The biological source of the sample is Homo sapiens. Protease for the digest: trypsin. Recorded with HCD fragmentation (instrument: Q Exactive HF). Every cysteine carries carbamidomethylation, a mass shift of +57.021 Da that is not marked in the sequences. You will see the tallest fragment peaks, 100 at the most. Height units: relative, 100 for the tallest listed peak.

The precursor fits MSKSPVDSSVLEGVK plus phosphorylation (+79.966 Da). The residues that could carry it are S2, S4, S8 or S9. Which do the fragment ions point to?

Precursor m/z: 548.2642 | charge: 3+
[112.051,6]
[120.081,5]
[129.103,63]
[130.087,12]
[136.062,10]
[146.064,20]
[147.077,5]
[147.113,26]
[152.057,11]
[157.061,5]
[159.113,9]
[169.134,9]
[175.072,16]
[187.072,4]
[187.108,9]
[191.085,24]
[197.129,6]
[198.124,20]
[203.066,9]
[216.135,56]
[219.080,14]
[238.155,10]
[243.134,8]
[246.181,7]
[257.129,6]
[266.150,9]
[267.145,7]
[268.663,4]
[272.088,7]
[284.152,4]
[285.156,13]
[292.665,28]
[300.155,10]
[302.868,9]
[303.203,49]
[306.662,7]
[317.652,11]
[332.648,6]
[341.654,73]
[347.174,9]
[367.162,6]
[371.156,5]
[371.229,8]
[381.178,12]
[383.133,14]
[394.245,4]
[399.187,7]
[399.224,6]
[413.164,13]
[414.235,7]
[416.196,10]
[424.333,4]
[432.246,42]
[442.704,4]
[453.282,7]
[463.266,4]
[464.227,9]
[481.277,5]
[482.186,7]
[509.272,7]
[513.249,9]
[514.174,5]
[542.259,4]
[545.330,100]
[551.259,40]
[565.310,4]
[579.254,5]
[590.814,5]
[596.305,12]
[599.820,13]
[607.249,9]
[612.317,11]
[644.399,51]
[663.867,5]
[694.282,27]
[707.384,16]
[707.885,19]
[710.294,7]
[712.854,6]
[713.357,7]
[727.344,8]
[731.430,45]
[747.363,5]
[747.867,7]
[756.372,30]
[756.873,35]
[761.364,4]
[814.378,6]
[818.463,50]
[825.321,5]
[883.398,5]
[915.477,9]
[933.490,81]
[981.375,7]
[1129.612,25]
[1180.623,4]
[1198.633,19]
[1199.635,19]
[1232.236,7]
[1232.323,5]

The site is S4, that is, MSKS[+79.9663]PVDSSVLEGVK. Looking at b2 at 219.080, b3 at 347.174 and y13++ at 712.854, the match is with S4, not with S2. The modification must be on S4, not on S8, to fit y8 at 818.463, y9 at 933.490 and y11 at 1129.612. Placement on S4 fits y7 at 731.430, y8 at 818.463 and y9 at 933.490; placement on S9 does not.

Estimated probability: 99%
What each peak is: y1-H2O at 129.103, y1-NH3 at 130.087, int. SS-CO at 147.077, y1 at 147.113, int. SS-H2O at 157.061, int. SV-CO at 159.113, int. PV-CO at 169.134, int. SS at 175.072, int. EG at 187.072, int. SV at 187.108, a2 at 191.085, int. PV at 197.129, int. SK-H2O at 198.124, int. DS at 203.066, int. SK at 216.135, b2 at 219.080, int. LE at 243.134, y2 at 246.181, b5-H3PO4++ at 257.129, int. LEG at 300.155, y3 at 303.203, b6-H3PO4++ at 306.662, b3 at 347.174, int. SKS[+79.9663] at 383.133, int. PVDS at 399.187, int. VLEG at 399.224, b7++ at 413.164, y4-H2O at 414.235, b4-H3PO4 at 416.196, y4 at 432.246, b5-H3PO4 at 513.249, b4 at 514.174, precursor-H2O+++ at 542.259, y5 at 545.330, y11++ at 565.310, y12-H3PO4++ at 599.820, b6-H3PO4 at 612.317, y6 at 644.399, y13-H3PO4++ at 663.867, y14-H3PO4++ at 707.384, y14-H3PO4++ 13C at 707.885, b6 at 710.294, y13++ at 712.854, y13++ 13C at 713.357, b7-H3PO4 at 727.344, y7 at 731.430, y14-H2O++ at 747.363, y14-H2O++ 13C at 747.867, y14++ at 756.372, y14++ 13C at 756.873, b8-H3PO4 at 814.378, y8 at 818.463, b7 at 825.321, y9-H2O at 915.477, y9 at 933.490, b9-H2O at 981.375, y11 at 1129.612, y12-H3PO4 at 1198.633, y12-H3PO4 13C at 1199.635